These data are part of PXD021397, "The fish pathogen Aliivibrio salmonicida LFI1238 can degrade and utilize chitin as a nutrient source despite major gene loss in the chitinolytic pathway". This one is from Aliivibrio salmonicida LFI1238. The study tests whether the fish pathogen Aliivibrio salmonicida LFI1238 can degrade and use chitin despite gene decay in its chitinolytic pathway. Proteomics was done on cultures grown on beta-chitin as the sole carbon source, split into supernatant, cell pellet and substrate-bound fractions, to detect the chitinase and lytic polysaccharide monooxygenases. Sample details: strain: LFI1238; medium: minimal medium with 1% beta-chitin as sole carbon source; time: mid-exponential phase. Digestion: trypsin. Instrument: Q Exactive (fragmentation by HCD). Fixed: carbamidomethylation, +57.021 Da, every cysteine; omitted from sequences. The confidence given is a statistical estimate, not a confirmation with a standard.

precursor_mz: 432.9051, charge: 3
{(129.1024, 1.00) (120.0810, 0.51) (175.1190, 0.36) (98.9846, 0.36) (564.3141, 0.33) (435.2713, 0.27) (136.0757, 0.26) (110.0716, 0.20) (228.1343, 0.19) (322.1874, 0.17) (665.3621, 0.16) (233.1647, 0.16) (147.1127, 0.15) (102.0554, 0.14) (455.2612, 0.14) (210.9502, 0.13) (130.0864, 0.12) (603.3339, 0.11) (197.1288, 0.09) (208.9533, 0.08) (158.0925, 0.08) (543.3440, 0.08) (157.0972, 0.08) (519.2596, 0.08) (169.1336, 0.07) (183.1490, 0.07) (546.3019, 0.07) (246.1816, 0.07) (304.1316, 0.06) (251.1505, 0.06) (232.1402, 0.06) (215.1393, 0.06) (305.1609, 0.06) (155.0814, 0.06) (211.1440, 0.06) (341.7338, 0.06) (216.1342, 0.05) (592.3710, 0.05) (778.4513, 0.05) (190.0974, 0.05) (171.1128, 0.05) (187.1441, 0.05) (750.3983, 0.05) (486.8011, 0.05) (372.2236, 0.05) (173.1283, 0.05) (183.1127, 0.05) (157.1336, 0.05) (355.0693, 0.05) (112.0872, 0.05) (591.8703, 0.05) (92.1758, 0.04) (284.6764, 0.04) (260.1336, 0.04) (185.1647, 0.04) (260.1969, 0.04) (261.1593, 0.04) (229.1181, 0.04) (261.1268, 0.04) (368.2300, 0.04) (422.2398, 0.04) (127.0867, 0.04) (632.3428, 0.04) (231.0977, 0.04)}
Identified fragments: 175.12 [y(1)+ +R], 322.19 [y(2)+ +F], 435.27 [y(3)+ +L], 564.31 [y(4)+ +E], 665.36 [y(5)+ +T], 778.45 [y(6)+ +L], 216.13 [b(2)+ +SK], 372.22 [b(4)+ +GV], 519.26 [b(5)+ +M(ox)], 260.13 [b(5)++], 632.34 [b(6)+ +L], 158.09 [y(1)-NH3+], 305.16 [y(2)-NH3+], 546.30 [y(4)-H2O+], 455.26 [b(5)-CH4SO+], 304.13 [int(GVM(ox))], 102.06 [Imm-E], 112.09 [Imm-R-NH3], 120.08 [Imm-F]
Rank 1: SKGVM(ox)LTELFR 0.99
Calculated mass: 1295.6908 Da
Error: +2.1 ppm
Cleavages seen: 8 of 10
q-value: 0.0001
Source protein: Transcription termination/antitermination protein NusA (nusA, B6ENE1)
Organism: Aliivibrio salmonicida
Neutral mass: 1295.693 Da
Order taken from the database: S1-K2, G3-V4